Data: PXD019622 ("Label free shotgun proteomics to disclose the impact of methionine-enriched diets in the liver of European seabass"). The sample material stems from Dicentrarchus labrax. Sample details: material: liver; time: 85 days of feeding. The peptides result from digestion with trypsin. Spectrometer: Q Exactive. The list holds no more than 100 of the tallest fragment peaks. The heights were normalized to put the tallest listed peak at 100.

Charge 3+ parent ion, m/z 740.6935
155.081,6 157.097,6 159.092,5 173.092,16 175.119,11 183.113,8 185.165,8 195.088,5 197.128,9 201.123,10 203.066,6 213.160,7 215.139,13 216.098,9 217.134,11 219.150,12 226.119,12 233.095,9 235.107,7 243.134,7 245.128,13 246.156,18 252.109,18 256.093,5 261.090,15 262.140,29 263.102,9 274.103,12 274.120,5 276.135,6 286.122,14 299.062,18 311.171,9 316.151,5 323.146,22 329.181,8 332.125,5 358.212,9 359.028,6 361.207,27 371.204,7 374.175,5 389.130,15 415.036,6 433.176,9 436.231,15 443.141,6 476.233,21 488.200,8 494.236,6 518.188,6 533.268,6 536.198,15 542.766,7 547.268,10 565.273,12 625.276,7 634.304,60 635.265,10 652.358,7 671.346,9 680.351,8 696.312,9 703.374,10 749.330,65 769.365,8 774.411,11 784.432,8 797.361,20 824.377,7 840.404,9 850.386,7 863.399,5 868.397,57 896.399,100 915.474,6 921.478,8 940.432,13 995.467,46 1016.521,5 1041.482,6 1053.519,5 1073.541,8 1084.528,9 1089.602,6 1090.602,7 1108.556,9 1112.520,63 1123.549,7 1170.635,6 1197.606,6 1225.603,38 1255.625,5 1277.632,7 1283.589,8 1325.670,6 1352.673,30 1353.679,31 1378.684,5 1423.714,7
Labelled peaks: 155.081: b2-H2O; 173.092: b2; 185.165: internal-IV-CO; 195.088: internal-GH; 203.066: internal-DS; 213.160: internal-IV; 215.139: internal-EL-CO; 217.134: internal-PF-CO; 233.095: internal-TM; 235.107: internal-FD-CO; 243.134: internal-EL; 245.128: internal-PF; 252.109: internal-GGH; 256.093: internal-DSA-H2O; 261.090: internal-ME; 262.140: y2; 263.102: internal-FD; 274.103: internal-DSA; 276.135: a3; 286.122: b3-H2O; 323.146: internal-GGHA; 358.212: internal-PFI; 361.207: y3; 374.175: internal-MEL; 389.130: internal-DSAD; 433.176: b4; 476.233: y4; 547.268: y5; 634.304: y6; 749.330: y7; 769.365: a8; 797.361: b8; 840.404: a9; 850.386: b9-H2O; 868.397: b9; 896.399: y8; 995.467: y9; 1084.528: a11; 1108.556: y10; 1112.520: b11; 1197.606: a12; 1225.603: b12; 1255.625: y11; 1352.673: y12; 1353.679: y12 13C; 1423.714: y13
Rank 1: ATMELGGHAPFIVFDSADVDK
P(correct): 0.99
Lower-ranked matches: none found
Formula: C99H150N24O32S; Theoretical neutral mass: 2219.0569 Da; Explained intensity: 67%; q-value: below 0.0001; Order not shown by the fragments: A1-T2, M3-E4, L5-H8, D20-K21